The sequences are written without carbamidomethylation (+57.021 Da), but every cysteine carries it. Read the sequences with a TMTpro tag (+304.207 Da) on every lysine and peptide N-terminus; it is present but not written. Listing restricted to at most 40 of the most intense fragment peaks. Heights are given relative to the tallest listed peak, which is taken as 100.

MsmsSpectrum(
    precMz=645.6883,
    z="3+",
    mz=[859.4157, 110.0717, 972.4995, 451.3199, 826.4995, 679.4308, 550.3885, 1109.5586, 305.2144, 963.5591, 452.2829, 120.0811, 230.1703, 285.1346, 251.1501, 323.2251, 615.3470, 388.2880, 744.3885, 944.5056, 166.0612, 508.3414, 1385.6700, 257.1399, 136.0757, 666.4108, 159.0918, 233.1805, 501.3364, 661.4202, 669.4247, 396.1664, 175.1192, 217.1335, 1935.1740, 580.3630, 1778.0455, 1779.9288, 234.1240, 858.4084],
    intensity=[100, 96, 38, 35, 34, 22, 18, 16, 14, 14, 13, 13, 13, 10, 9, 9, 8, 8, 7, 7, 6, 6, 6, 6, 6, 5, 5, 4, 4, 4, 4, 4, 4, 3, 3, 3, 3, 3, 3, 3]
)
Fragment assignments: 451.32 -> y1 | 550.39 -> y2 | 679.43 -> y3 | 826.50 -> y4 | 963.56 -> y5 | 452.28 -> b1 | 615.35 -> b2 | 744.39 -> b3 | 859.42 -> b4 | 972.50 -> b5 | 1109.56 -> b6 | 1385.67 -> b8 | 661.42 -> y3-H2O | 944.51 -> a5 | 251.15 -> int. IH | 257.14 -> int. HF-CO | 285.13 -> int. HF | 110.07 -> immonium H | 120.08 -> immonium F | 136.08 -> immonium Y | 305.21 -> cleaved tag
Ranked matches:
1) FYEDIHFEVK [confident]
Modified residues: only the fixed ones
Elemental formula: C80[13C]14H137N15[15N]4O24
Calculated monoisotopic mass: 1934.0435 Da
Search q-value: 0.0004
From protein: Phospholipid scramblase (LOC103048889, A0A9F5MY00)
Protein positions: 238-247
Species: Python bivittatus

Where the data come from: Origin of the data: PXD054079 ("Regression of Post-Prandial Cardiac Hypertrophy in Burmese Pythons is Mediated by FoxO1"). The sample derives from Python bivittatus. The sample: material: heart ventricle tissue; mixed: pooled feeding timepoints (TMT multiplex). The proteins underwent trypsin digestion. The measurements were made on Q Exactive HF-X. The software merged each recognised isotope cluster into one peak at charge 1.